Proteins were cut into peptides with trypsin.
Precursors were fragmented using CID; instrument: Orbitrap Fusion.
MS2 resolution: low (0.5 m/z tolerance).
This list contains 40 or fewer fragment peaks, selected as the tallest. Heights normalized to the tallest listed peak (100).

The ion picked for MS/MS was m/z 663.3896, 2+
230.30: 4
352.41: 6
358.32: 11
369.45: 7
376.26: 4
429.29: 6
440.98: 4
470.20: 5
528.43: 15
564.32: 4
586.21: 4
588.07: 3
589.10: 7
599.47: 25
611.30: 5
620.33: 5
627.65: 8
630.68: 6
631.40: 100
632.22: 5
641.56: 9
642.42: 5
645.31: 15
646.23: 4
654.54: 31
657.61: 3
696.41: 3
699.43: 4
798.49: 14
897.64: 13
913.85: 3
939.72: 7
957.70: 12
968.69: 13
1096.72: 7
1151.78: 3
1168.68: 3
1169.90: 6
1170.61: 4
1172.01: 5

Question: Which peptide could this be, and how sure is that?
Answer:
1. [TMT6plex]-QAVVQTTPPR	99%

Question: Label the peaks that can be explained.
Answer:
y3+	369.45
y4+	470.20
y6+	699.43
y7+	798.49
y8+	897.64
y9+	968.69
b1+	358.32
b2+	429.29
b3+	528.43
b4+	627.65
b7+	957.70
b9+	1151.78
y3-NH3+	352.41
b7-H2O+	939.72
a4+	599.47
precursor-H2O++	654.54

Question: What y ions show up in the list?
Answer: y3, y4, y6, y7, y8 and y9.

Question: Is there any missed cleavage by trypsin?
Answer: No missed sites.

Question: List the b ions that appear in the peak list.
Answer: b1, b2, b3, b4, b7 and b9.